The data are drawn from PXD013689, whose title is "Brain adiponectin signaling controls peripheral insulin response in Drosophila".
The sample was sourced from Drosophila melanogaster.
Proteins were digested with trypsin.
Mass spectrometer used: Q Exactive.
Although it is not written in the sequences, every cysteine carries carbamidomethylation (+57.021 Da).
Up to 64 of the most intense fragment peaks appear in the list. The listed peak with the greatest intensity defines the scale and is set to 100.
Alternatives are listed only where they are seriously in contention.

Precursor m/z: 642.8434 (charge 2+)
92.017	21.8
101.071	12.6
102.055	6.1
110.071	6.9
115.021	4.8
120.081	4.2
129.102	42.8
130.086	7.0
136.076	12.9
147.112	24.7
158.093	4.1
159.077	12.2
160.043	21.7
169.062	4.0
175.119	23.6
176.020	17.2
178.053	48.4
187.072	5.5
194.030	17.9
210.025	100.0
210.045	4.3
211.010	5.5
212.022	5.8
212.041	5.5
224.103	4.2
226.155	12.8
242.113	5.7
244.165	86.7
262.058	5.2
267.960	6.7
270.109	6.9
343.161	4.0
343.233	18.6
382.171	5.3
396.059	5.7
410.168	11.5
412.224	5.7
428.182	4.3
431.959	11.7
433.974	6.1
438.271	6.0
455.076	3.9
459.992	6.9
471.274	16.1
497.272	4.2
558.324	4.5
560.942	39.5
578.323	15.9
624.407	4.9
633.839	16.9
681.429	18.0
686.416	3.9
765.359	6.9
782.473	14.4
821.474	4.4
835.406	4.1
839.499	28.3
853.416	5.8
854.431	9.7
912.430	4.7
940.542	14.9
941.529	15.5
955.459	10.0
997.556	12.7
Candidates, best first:
  EGTGTGTGPLAVPK - 99%
Modifications: none; Chemical formula: C55H93N15O20; Explained intensity: 41%; Backbone bonds with an ion: 11 of 13; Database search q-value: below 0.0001; Precursor neutral mass: 1283.672 Da; Residues the ladder does not order: P9-A11
Assignments: 147.112 y1, 244.165 y2, 343.233 y3, 624.407 y6, 681.429 y7, 782.473 y8, 839.499 y9, 940.542 y10, 997.556 y11, 578.323 y13 2+, 187.072 b2, 129.102 y1-H2O, 130.086 y1-NH3, 226.155 y2-H2O, 169.062 b2-H2O, 270.109 b3-H2O, 428.182 b5-H2O, 853.416 b10-H2O, 102.055 a1, 159.077 a2, 633.839 parent-H2O 2+